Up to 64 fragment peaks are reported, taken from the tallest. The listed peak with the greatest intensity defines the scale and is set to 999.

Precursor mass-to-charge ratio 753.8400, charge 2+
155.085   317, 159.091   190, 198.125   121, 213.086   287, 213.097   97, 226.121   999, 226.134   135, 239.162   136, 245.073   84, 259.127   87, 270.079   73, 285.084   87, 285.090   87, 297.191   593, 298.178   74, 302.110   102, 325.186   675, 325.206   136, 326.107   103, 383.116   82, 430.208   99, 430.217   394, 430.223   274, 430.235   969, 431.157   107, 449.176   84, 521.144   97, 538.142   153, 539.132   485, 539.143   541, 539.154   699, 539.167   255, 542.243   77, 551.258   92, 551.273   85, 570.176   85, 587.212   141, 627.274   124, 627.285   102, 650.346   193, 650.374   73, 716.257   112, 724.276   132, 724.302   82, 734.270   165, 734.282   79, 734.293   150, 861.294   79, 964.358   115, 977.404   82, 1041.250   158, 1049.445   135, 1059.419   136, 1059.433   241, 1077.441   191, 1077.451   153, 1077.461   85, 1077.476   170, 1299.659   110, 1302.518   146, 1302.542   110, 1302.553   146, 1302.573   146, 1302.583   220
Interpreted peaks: 159.091 (imm W), 302.110 (b2), 430.235 (y5), 431.157 (b3), 587.212 (b5-H2O), 734.282 (b6-H2O), 964.358 (b8), 1059.433 (b9-H2O), 1077.451 (b9), 1302.573 (b12), 1302.583 (y13-H2O)
Candidates, best first:
#1 WDESSFPDIPGAVS (0.90)
PTMs: none; Chemical formula: C68H95N15O24; Calculated monoisotopic mass: 1505.6674 Da; Precursor error: -1.3 ppm; Cleavages seen: 5 of 13; Protein: Amino acid transporter heavy chain SLC3A2 (SLC3A2, P08195); Residues: 491-504; Species: Homo sapiens; Measured neutral mass: 1505.665 Da; Order not fixed by the main ion series: W1-D2, S4-D8, P10-A12, V13-S14

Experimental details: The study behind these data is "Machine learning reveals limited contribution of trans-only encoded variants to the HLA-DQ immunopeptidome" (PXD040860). Organism: Homo sapiens. Sample conditions: run type: fraction series; strain: IHW09084; material: HLA-homozygous B lymphoblastoid cells; medium: RPMI with 15% fetal bovine serum and sodium pyruvate; extract: HLA-DQ-bound peptides (SPVL3 antibody affinity eluate); fraction: RP-HPLC fraction 23. The samples were not digested with a protease. Spectra from TripleTOF 5600.